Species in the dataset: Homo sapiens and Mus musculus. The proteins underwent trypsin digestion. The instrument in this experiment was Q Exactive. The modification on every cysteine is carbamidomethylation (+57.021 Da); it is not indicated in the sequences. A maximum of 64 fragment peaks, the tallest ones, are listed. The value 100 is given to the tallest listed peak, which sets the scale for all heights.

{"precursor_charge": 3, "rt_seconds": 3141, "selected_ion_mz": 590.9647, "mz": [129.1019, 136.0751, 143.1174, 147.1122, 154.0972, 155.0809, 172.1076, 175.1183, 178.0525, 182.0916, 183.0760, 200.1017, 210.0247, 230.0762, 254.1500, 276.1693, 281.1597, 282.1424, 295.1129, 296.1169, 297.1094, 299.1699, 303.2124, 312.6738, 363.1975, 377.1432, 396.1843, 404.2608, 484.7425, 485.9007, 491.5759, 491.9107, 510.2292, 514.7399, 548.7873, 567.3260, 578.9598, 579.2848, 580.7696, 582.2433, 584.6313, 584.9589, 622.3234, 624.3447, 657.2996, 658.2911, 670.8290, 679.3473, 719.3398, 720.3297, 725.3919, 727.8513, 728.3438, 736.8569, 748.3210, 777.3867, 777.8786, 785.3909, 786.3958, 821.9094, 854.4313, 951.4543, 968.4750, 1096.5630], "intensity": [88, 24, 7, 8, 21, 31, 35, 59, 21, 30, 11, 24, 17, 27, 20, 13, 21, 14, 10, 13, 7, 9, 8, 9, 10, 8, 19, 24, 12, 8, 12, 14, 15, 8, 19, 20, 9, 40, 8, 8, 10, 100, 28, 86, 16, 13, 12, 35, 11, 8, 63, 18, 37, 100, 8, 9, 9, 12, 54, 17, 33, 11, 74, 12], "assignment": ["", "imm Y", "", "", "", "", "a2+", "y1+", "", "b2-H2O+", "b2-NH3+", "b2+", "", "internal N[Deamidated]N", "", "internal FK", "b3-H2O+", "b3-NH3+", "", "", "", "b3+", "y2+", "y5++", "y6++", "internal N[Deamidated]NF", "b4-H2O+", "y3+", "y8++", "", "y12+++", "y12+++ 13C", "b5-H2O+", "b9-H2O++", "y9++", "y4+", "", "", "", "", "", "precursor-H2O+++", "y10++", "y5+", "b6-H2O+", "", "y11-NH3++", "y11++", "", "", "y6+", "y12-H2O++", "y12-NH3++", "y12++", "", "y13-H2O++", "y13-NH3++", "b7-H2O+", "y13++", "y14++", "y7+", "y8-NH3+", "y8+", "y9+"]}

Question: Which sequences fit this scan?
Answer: QAVN[Deamidated]NFKNETGYTKR
P(correct): 95%
Could also be: QAVNN[Deamidated]FKNETGYTKR (confidence 5%)
The fragments leave the site open.